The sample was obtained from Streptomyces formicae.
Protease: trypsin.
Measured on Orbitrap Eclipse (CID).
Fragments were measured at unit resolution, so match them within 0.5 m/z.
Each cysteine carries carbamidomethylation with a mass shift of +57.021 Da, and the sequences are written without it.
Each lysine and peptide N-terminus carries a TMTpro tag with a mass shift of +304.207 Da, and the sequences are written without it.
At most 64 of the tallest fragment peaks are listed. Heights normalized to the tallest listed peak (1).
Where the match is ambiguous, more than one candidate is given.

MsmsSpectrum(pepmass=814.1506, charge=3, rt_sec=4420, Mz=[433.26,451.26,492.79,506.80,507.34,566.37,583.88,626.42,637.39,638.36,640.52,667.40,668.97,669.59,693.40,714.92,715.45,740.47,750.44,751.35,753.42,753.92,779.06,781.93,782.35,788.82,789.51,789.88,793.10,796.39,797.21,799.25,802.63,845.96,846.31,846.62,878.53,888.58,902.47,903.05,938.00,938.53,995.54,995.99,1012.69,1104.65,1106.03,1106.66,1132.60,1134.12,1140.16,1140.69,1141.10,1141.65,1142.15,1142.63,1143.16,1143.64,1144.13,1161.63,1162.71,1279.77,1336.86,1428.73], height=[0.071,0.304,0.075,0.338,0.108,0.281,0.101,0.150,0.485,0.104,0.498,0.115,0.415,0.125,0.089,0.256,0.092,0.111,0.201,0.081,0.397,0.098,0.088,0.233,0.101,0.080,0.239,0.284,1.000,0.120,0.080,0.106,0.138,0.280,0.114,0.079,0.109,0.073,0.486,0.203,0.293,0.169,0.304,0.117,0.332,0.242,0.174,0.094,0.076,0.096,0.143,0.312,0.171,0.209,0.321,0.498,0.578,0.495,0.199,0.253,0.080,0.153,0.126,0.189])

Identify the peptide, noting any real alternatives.
KQFPGLGPEQLADK (prob. 0.99)

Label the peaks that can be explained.
451.26 = y(1) | 506.80 = b(3)++ | 566.37 = y(2) | 583.88 = b(5)++ | 637.39 = y(3) | 638.36 = y(3) isotope | 640.52 = b(6)++ | 668.97 = b(7)++ | 714.92 = y(11)++ | 750.44 = y(4) | 751.35 = y(4) isotope | 781.93 = b(9)++ | 845.96 = b(10)++ | 878.53 = y(5) | 902.47 = b(11)++ | 938.00 = b(12)++ | 995.54 = b(13)++ | 1012.69 = b(3) | 1104.65 = y(7) | 1161.63 = y(8) | 1162.71 = y(8) isotope | 1279.77 = b(6) | 1336.86 = b(7) | 1428.73 = y(11)

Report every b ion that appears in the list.
b3, b5, b6, b7, b9, b10, b11, b12 and b13.

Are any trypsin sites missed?
Yes; the enzyme missed 1, after K1.

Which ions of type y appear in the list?
y1, y2, y3, y4, y5, y7, y8 and y11.